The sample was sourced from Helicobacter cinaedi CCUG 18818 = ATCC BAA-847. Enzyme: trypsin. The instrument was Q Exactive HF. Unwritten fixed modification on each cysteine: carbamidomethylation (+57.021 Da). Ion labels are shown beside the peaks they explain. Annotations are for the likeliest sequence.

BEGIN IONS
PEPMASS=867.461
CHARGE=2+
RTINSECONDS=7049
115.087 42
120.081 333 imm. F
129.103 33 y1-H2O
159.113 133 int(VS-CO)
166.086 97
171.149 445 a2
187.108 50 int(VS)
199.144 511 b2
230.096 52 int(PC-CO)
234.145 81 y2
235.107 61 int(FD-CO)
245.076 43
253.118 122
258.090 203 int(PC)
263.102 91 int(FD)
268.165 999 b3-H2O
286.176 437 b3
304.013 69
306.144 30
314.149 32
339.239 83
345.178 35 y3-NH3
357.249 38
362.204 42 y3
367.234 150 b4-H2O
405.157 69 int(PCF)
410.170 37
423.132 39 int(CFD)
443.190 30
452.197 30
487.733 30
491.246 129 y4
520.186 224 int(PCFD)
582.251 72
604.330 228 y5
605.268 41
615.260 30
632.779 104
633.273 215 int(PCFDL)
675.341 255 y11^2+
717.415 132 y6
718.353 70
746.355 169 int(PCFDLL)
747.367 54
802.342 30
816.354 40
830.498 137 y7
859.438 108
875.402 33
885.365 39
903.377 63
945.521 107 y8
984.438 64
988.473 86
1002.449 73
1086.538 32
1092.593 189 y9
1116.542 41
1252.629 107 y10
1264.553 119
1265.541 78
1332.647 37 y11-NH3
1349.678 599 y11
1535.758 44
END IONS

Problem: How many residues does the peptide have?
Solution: Peptide length = 15 residues.

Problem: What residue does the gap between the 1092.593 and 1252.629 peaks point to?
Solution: Taking the difference yields 160.036, in agreement with cysteine (C) with carbamidomethylation, residue mass 160.031.

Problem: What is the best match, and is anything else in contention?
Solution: {"VVSVPCFDLLLEQSK": "very high, 99%"}

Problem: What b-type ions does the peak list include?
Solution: b2 and b3.

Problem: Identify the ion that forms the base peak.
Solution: The ion b3-H2O gives the peak at m/z 268.165; it corresponds to the first 3 residues (VVS), charge 1+ after loss of water.